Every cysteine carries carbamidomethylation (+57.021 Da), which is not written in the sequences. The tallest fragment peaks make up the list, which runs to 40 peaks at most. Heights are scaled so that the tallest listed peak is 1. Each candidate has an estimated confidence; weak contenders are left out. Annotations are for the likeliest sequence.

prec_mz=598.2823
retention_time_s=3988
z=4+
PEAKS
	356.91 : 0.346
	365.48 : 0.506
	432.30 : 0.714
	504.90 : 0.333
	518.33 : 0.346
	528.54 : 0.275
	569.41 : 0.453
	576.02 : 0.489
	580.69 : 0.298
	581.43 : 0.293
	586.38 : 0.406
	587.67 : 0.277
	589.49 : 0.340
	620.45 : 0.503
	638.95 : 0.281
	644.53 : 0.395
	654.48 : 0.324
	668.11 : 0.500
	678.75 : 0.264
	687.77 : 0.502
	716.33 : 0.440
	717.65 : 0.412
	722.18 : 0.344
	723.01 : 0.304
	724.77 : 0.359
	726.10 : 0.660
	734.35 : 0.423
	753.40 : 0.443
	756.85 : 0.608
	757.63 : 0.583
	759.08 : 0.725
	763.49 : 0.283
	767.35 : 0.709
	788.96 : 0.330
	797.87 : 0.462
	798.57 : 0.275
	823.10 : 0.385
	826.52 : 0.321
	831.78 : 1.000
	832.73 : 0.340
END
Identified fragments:
432.30 y3
569.41 y4
586.38 y9^2+
763.49 y12^2+
668.11 b11^2+
717.65 b12^2+
831.78 b14^2+
Possible peptides:
  LNEFHVSQLLDVVECHWAR with a calcium ion in place of two protons (+37.947 Da) (unlocalised) [90%]
Precursor neutral mass: 2389.100 Da

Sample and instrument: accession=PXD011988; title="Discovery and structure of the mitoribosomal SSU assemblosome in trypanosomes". Sample from Trypanosoma brucei brucei TREU927. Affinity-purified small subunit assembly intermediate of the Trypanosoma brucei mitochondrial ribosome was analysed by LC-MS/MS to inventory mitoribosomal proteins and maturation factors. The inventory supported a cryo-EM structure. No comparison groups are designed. Conditions of this sample: strain: TREU927; material: affinity-purified mitoribosomal small subunit assembly intermediate. For digestion, trypsin was used. Instrument for these spectra: LTQ Orbitrap Elite. Fragment masses are of low resolution, good to about 0.5 m/z.